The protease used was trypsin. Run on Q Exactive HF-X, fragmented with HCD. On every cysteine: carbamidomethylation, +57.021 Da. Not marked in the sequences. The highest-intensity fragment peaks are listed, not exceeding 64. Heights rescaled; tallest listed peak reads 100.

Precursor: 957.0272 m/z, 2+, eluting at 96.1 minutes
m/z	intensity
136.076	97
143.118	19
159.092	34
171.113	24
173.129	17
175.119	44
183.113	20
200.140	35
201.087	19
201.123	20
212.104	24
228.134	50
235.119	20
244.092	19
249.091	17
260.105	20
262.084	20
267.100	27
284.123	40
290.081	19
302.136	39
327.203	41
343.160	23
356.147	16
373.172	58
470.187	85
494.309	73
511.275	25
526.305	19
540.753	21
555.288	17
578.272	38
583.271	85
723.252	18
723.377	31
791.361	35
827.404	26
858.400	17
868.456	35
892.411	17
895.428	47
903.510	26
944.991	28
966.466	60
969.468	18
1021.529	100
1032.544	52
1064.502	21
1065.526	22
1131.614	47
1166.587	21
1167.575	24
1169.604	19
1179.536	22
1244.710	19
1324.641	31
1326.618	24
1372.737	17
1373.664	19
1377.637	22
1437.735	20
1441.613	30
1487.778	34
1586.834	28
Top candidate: QVVVDQLVESGLWTALR
Posterior probability: 98%
Precursor error: -1.0 ppm
Matched intensity: 25%
Bonds covered: 9 of 16
Observed mass: 1912.040 Da
Peaks accounted for:
* 373.17 = internal-VESG
* 1032.54 = y9
* 228.13 = b2
* 1131.61 = y10
* 175.12 = y1
* 327.20 = b3
* 200.14 = a2
* 1487.78 = y13
* 159.09 = immonium W
* 1586.83 = y14
* 903.51 = y8
* 343.16 = internal-VDQ
* 1244.71 = y11
* 1372.74 = y12
Likely co-fragmented peptide: VDWPSAVVEGGSSGSGLLTVAGDGSYQLR, 3+, precursor 955.47. Ions: y6 723.38, y8 895.43, y9 966.47, y10 1065.53, y11 1166.59